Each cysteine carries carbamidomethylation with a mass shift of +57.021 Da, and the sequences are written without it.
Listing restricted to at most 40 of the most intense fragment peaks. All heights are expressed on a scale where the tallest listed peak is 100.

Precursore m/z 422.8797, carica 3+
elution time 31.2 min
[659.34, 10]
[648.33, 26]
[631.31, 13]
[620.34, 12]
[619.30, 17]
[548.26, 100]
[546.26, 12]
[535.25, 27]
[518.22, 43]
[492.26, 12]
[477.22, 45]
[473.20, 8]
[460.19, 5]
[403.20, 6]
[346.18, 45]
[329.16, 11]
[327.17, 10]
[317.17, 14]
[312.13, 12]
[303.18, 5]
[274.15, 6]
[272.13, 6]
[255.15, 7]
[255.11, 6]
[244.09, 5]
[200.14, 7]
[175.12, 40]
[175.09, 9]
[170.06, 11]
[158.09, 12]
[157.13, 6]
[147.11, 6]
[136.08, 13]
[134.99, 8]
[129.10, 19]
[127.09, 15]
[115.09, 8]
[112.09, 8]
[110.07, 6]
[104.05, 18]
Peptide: KYENIAAMGNR (firm)
PTMs: none | Formula: C53H87N17O17S | Intensity explained: 70% | Bonds covered: 6 of 10 | From protein: Uncharacterized protein (HMPREF9195_00692, A0AA87TGZ4) | Measured neutral mass: 1265.617 Da | Order taken from the database: K1-N4, G9-N10
Fragment annotation:
immonium M 104.05
immonium R-NH3 112.09
immonium Y 136.08
y1-NH3 158.09
y1 175.12
int EN 244.09
y2-NH3 272.13
b2-H2O 274.15
y3-NH3 329.16
y3 346.18
b3-H2O 403.20
y4-NH3 460.19
y4 477.22
b4-NH3 518.22
b4 535.25
y5 548.26
y6 619.30
a5 620.34
b5-NH3 631.31
b5 648.33

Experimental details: Recorded for this sample: material: cell pellet. Proteolysis: trypsin. Recorded on Q Exactive.